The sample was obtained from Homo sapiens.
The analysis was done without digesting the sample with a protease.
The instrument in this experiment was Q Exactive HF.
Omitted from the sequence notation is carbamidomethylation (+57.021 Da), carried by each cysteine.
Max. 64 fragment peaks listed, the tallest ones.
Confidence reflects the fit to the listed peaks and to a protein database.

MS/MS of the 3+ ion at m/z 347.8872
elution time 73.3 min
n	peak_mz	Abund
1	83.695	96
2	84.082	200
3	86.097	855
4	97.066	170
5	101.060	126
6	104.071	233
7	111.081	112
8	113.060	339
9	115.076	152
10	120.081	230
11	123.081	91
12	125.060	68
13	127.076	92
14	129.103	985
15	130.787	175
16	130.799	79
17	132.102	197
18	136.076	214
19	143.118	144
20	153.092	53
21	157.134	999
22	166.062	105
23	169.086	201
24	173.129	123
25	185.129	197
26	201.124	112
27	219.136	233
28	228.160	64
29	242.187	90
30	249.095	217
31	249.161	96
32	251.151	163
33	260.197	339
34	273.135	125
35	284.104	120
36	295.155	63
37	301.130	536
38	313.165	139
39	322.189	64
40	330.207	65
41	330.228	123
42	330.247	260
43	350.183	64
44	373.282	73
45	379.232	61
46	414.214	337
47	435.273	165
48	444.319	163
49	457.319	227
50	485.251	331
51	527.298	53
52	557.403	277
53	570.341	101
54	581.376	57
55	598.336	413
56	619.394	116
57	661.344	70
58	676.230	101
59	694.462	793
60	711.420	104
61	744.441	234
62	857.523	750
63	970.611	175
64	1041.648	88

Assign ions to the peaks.
132.102 → y1 +L
260.197 → y2 +K
373.282 → y3 +I
444.319 → y4 +A
557.403 → y5 +L
694.462 → y6 +H
857.523 → y7 +Y
970.611 → y8 +L
185.129 → b2 +AL
485.251 → b4 +YH
598.336 → b5 +L
242.187 → y2-H2O
157.134 → a2
570.341 → a5
1041.648 → precursor
251.151 → int(HL)
273.135 → int(YH-CO)
301.130 → int(YH)
322.189 → int(HLA)
414.214 → int(LYH)
435.273 → int(HLAI)
527.298 → int(LYHL)
84.082 → immonium K-NH3
86.097 → immonium L/I
136.076 → immonium Y

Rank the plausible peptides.
ALYHLAIKL
Certainty: very strong, 99%

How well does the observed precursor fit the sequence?
Calc. m/z 347.8867, error +1.5 ppm.

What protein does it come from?
A-kinase anchor protein 11 (AKAP11, Q9UKA4), residues 579 to 587.